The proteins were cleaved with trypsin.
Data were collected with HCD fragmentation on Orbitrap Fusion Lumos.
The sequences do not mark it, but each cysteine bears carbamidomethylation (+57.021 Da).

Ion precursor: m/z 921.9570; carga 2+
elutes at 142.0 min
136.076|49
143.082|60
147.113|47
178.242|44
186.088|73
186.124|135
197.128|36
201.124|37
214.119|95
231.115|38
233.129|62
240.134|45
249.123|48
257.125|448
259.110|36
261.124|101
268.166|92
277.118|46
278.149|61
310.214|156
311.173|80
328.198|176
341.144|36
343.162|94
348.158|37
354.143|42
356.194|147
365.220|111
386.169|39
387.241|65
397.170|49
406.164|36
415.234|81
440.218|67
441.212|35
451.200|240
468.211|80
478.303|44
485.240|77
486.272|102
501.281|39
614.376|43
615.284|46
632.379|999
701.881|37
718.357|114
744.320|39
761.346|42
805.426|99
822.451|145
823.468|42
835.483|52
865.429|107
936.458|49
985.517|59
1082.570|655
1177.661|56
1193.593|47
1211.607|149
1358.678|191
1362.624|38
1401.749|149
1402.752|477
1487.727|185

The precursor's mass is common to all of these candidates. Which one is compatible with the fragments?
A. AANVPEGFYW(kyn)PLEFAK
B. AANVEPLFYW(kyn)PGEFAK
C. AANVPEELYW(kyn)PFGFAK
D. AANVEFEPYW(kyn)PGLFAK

Candidate D: AANVEFEPYW(kyn)PGLFAK. Tally of matched b and y ions: 6 for A, 8 for B, 6 for C and 15 for D.

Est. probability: 90%
Ions assigned:
* 136.076 = Imm-Y
* 143.082 = b2
* 147.113 = y1
* 186.088 = int AN
* 186.124 = int NV-CO
* 201.124 = y2-NH3
* 214.119 = int NV
* 233.129 = int PY-CO
* 249.123 = int EF-CO
* 257.125 = b3
* 259.110 = int EF-H2O
* 261.124 = int PY
* 268.166 = int PGL
* 277.118 = int EF
* 328.198 = a4
* 343.162 = int NVE
* 354.143 = int YW(kyn)
* 356.194 = b4
* 365.220 = y3
* 406.164 = int EFE
* 415.234 = int PGLF
* 451.200 = int PYW(kyn)
* 468.211 = b5-NH3
* 478.303 = y4
* 485.240 = b5
* 486.272 = int PGLFA
* 615.284 = b6-NH3
* 632.379 = y6
* 718.357 = int PYW(kyn)PGL
* 744.320 = b7-NH3
* 761.346 = b7
* 805.426 = y7-NH3
* 822.451 = y7
* 985.517 = y8
* 1082.570 = y9
* 1193.593 = y10-H2O
* 1211.607 = y10
* 1358.678 = y11
* 1487.727 = y12